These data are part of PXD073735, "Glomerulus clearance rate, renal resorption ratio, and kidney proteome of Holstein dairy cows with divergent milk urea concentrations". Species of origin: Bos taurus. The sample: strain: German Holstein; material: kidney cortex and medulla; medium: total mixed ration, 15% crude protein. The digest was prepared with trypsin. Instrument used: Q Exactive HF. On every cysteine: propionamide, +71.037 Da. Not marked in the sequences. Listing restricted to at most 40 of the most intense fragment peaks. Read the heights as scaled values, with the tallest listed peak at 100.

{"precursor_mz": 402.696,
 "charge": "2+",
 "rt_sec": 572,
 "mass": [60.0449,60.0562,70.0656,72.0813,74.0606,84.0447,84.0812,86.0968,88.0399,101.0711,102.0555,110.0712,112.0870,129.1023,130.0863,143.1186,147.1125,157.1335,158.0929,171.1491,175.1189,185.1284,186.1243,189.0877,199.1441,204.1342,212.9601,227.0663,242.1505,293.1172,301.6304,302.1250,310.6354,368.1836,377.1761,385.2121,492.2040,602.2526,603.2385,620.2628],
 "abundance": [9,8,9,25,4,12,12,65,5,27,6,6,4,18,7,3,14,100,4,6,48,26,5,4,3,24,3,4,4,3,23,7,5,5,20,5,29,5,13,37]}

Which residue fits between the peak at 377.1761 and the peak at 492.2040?
Peak-to-peak difference 115.0279; matches aspartate (D), residue mass 115.0269.

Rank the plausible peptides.
ALQDSDR
ID confidence: 98%

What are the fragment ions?
60.0449 imm(S) | 84.0447 imm(Q-NH3) | 86.0968 imm(L/I) | 88.0399 imm(D) | 101.0711 imm(Q) | 112.0870 imm(R-NH3) | 157.1335 a2 | 158.0929 y1-NH3 | 175.1189 y1 | 185.1284 b2 | 242.1505 LQ internal | 301.6304 y5-H2O++ | 302.1250 y5-NH3++ | 310.6354 y5++ | 377.1761 y3 | 492.2040 y4 | 602.2526 y5-H2O | 603.2385 y5-NH3 | 620.2628 y5

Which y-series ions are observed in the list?
y1, y3, y4 and y5.

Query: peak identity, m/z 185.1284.
Identity of m/z 185.1284: b2 - the first 2 residues (AL), charge 1+.

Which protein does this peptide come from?
Xaa-Pro aminopeptidase 2 (XPNPEP2, E1B735), residues 171 to 177.